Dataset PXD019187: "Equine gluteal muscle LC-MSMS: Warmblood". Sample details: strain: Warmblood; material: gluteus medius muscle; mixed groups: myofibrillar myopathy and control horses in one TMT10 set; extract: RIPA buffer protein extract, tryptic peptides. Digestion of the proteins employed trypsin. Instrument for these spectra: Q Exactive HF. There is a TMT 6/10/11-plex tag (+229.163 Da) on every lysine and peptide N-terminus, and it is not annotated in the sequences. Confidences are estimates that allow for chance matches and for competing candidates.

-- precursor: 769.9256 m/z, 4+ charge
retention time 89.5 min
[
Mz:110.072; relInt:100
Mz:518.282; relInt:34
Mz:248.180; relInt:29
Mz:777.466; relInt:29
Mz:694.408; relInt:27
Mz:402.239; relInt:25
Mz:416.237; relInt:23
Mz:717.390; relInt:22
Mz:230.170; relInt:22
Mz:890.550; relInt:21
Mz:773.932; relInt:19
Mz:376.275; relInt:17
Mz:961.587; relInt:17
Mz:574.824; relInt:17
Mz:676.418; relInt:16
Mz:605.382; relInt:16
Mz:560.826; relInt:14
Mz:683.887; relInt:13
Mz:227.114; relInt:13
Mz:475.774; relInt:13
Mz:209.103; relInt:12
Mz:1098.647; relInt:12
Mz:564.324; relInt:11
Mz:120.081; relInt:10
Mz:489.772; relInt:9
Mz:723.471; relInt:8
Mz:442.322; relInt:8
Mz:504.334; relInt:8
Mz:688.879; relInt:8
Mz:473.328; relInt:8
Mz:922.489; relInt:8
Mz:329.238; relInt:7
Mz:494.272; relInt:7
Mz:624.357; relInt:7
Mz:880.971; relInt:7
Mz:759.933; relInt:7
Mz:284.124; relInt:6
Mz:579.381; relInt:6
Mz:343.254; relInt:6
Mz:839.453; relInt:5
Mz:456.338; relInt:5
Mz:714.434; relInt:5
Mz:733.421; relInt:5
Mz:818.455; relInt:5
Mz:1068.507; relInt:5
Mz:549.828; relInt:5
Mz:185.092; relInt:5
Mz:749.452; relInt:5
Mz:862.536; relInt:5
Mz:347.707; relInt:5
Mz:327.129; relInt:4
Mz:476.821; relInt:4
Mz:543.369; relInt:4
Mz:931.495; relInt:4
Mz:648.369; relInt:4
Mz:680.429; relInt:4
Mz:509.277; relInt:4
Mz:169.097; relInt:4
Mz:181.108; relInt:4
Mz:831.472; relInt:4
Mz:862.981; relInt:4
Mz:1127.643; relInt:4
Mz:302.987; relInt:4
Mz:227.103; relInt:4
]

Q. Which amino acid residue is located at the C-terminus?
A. That is lysine (K).

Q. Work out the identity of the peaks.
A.
| m/z | ion |
|---|---|
| 376.275 | y1 +K |
| 504.334 | y2 +Q |
| 605.382 | y3 +T |
| 676.418 | y4 +A |
| 777.466 | y5 +T |
| 890.550 | y6 +I |
| 961.587 | y7 +A |
| 1098.647 | y8 +H |
| 549.828 | y8++ |
| 329.238 | b1 +V |
| 442.322 | b2 +I |
| 579.381 | b3 +H |
| 694.408 | b4 +D |
| 347.707 | b4++ |
| 831.472 | b5 +H |
| 416.237 | b5++ |
| 489.772 | b6++ +F |
| 518.282 | b7++ +G |
| 574.824 | b8++ +I |
| 624.357 | b9++ +V |
| 688.879 | b10++ +E |
| 717.390 | b11++ +G |
| 773.932 | b12++ +L |
| 839.453 | b13++ +M |
| 509.277 | b7-H2O++ |
| 880.971 | b14-H2O++ |
| 931.495 | b15-H2O++ |
| 181.108 | int HA-CO |
| 209.103 | int HA |
| 110.072 | imm H |
| 120.081 | imm F |
| 230.170 | tag ion |

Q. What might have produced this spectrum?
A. VIHDHFGIVEGLMTTVHAITATQK [firm, 99%]

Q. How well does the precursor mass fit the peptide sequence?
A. Calculation gives m/z 769.9309, hence an error of -6.9 ppm.